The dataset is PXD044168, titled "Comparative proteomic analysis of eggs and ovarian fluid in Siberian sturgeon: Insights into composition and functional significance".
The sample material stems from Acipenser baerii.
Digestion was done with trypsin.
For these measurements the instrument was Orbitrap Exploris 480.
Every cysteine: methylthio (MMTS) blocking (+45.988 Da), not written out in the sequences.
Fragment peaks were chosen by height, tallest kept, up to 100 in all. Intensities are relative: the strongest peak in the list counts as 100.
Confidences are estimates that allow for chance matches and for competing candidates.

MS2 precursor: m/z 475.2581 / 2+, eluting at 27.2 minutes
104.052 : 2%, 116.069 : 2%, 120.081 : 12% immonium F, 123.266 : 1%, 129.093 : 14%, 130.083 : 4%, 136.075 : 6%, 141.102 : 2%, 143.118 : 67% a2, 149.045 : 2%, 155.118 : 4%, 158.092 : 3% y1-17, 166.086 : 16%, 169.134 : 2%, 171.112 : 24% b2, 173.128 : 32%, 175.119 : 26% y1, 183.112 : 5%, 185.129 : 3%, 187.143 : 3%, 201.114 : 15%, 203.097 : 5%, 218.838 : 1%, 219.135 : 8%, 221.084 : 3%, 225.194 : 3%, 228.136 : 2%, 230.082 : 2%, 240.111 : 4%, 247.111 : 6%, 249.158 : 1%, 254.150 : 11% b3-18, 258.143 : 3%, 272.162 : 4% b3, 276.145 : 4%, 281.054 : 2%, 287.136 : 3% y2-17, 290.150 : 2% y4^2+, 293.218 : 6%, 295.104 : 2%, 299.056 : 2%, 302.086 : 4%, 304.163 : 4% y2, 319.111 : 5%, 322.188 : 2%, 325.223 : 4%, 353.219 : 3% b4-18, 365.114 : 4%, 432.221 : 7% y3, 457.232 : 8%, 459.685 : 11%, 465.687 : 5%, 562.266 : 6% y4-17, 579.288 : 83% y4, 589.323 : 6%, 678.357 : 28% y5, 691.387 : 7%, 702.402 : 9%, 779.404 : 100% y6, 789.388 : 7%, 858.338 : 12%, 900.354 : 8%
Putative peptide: AVTVFQER
Estimated probability: 0.99
Elemental formula: C42H68N12O13
Precursor error: -1.3 ppm
Share of listed intensity explained: 60%
Order not fixed by the main ion series: A1-V2